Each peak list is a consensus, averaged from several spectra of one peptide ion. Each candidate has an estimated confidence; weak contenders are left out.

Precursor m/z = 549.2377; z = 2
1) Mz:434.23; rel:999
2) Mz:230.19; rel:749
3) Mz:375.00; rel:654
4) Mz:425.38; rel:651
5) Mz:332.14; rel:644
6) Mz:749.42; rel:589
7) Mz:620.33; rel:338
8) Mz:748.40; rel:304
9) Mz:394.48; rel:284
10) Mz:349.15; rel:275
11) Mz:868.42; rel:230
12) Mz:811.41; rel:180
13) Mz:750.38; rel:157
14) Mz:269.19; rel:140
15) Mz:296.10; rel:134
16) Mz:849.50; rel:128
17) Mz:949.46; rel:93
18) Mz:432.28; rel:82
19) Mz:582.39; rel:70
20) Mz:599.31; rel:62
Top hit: DDTQIHTHM, fairly high, 90%
Calculated mass: 1096.4608 Da
Intensity explained: 41%
Cleavages seen: 3 of 8
Protein match: 5-methyltetrahydropteroyltriglutamate--homocysteine methyltransferase (metE, P25665)
Protein positions: 634-642
Order not shown by the fragments: Q4-T7, H8-M9
Assignments: y7++ at 434.23; b3 at 332.14; b7 at 811.41; y2-H2O at 269.19; y7-H2O at 849.50; y7-H2O++ at 425.38

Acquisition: Sample origin: Escherichia coli. Precursors were fragmented using HCD. Fragment masses are of low resolution, good to about 0.5 m/z.